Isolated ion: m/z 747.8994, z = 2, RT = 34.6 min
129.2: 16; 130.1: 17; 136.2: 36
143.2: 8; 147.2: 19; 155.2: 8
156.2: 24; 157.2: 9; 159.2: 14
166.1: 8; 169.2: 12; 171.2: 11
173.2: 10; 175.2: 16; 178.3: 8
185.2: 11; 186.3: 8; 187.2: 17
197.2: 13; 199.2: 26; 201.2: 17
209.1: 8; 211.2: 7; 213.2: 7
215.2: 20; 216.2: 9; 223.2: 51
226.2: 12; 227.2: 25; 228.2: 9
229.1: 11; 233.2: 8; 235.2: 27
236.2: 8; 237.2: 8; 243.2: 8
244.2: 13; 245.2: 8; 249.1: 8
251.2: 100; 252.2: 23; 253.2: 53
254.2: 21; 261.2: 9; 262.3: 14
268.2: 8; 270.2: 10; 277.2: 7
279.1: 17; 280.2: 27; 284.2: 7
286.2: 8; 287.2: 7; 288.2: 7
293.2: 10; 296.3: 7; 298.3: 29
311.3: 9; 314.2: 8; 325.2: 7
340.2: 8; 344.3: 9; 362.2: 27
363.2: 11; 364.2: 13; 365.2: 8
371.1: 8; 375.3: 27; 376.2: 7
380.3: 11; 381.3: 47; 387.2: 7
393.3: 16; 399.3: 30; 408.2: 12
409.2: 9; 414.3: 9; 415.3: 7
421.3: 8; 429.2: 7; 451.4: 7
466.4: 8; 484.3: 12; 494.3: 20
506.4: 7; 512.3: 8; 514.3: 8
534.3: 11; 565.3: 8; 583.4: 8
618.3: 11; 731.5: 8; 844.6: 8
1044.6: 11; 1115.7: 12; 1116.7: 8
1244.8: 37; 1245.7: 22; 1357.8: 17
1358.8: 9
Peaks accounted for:
ion	m/z
y1	175.2
a2	223.2
b2-H2O	233.2
y2-H2O	244.2
b2	251.2
y2	262.3
b3-H2O	362.2
y3	375.3
y3 M+1	376.2
b3	380.3
b4	451.4
a5	494.3
y6	618.3
y7	731.5
y8	844.6
y10	1044.6
y11	1115.7
y11 M+1	1116.7
y12	1244.8
y12 M+1	1245.7
y13	1357.8
y13 M+1	1358.8
Best hit: HLEAAELLGADISR, 0.99
Modifications: none | Elemental formula: C64H107N19O22 | Calculated monoisotopic mass: 1493.7838 Da | Precursor mass error: +0.3 ppm | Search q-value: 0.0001 | Protein's organism: Apis mellifera | Order taken from the database: A5-E6, G9-D11

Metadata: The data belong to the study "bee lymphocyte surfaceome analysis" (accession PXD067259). Species: Apis mellifera. Recorded for this sample: material: hemocytes; extract: cell-surface tryptic shaving peptides. The protease here was trypsin. The mass spectrometer used was Orbitrap Exploris 240, with HCD as the fragmentation method. Expect fragment mass errors of up to 0.5 m/z.